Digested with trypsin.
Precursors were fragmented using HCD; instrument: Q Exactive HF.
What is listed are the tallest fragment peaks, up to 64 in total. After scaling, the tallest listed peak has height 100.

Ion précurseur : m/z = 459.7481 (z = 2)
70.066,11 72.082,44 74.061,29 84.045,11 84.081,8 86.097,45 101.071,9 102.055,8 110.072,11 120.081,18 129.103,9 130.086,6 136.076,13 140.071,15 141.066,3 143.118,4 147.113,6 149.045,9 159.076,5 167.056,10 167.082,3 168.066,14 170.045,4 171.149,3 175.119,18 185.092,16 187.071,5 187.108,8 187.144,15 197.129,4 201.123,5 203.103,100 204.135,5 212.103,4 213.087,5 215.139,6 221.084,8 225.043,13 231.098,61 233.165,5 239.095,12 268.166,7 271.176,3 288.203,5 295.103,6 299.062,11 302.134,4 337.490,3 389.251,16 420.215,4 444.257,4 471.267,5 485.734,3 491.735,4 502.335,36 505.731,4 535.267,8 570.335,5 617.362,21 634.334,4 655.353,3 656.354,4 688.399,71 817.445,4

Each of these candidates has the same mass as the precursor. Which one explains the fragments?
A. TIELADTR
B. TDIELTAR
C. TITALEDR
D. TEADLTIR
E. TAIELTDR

Option: D; peptide: TEADLTIR.

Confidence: secure
Peak identities:
y1: 175.119
y2: 288.203
y3: 389.251
y4: 502.335
y5: 617.362
y6: 688.399
y7: 817.445
b2: 231.098
b3: 302.134
y2-NH3: 271.176
b2-H2O: 213.087
a1: 74.061
a2: 203.103
internal AD-CO: 159.076
internal AD: 187.071
internal LT-CO: 187.144
internal LT-H2O: 197.129
internal LT: 215.139
imm. E-H2O: 84.045
imm. L/I: 86.097
imm. E: 102.055